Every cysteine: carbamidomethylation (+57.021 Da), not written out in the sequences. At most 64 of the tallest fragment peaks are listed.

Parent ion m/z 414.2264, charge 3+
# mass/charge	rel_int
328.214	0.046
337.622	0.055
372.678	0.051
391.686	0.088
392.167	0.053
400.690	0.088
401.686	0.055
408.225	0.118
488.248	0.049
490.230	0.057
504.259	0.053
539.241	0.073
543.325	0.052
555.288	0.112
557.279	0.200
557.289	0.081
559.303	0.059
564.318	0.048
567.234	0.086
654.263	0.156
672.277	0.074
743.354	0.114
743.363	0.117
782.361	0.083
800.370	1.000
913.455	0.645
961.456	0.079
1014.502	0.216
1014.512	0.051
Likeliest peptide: LLTLGGEWHSK
Estimated probability: 0.99
Other possibilities: n/a
PTMs: none
Chemical formula: C57H89N15O16
Explained intensity: 70%
Bond coverage: 6 of 10
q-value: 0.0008
Observed mass: 1239.657 Da
Identified fragments:
391.686 y7-H2O 2+
392.167 y7-NH3 2+
400.690 y7 2+
408.225 prec-H2O 3+
504.259 b9 2+
555.288 y10-H2O 2+
557.279 y4
743.354 y6
782.361 y7-H2O
800.370 y7
913.455 y8
1014.502 y9

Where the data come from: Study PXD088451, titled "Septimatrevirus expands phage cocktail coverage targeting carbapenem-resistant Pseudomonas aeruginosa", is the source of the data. The digestion used trypsin. Mass spectrometer: timsTOF HT.